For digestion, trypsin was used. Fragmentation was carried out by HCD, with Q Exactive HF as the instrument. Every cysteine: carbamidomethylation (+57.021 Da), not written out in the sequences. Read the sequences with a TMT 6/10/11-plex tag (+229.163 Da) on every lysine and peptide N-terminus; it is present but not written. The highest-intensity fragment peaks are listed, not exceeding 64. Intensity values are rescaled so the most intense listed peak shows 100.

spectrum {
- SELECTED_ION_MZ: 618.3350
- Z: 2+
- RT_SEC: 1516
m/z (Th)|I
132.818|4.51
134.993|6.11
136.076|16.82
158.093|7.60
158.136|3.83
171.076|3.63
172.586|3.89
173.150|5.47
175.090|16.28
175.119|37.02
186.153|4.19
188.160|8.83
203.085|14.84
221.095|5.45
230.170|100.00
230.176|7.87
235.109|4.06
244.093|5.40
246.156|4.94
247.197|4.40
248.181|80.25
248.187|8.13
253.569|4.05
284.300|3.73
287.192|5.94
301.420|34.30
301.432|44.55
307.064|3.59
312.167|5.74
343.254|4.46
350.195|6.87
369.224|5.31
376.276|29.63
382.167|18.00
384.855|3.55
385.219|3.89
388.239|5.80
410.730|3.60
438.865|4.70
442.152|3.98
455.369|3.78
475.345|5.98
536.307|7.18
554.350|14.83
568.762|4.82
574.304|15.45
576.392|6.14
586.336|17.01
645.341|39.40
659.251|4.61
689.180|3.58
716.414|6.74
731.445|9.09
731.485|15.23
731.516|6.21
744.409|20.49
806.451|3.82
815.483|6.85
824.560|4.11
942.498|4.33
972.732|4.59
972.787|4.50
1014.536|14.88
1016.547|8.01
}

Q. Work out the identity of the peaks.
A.
158.093 y1-NH3
175.119 y1
230.170 whole tag
246.156 y2
287.192 b1
574.304 b4
586.336 precursor-CH4SO 2+
645.341 b5
716.414 a6
744.409 b6

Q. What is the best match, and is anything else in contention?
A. GSAEAVVM(+15.99)AR
Confidence: 99%

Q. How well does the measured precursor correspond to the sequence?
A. Taking 618.3344 as the calculated m/z, the error equals +1.0 ppm.